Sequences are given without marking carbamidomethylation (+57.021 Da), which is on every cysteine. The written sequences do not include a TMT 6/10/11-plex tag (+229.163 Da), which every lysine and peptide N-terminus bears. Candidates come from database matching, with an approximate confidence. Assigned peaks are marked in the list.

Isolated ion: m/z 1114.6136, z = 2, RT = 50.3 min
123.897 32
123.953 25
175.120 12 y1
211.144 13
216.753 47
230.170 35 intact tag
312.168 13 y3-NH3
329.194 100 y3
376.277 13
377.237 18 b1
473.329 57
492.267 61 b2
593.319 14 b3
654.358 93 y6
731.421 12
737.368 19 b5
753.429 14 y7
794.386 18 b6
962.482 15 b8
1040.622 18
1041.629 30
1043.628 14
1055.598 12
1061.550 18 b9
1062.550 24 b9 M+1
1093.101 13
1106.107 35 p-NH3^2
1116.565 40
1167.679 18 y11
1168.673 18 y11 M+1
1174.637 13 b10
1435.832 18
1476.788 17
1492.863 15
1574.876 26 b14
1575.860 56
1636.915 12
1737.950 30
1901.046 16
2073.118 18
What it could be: {"FDTGSGPAVLTSLVPVEPGR": "99%"}
Modified residues: only the fixed ones; Chemical formula: C97[13C]4H163N24[15N]O31; Intensity explained: 53%; Cleavages seen: 12 of 19; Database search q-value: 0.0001; Protein: Agrin (Agrn, P25304); Order not shown by the fragments: G4-S5, P7-A8, T11-L13, P15-E17, P18-G19

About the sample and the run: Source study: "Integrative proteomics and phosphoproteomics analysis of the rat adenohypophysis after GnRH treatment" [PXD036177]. The analysed material came from Rattus norvegicus. The peptides result from digestion with trypsin. Note that the data were acquired on Q Exactive HF with HCD fragmentation.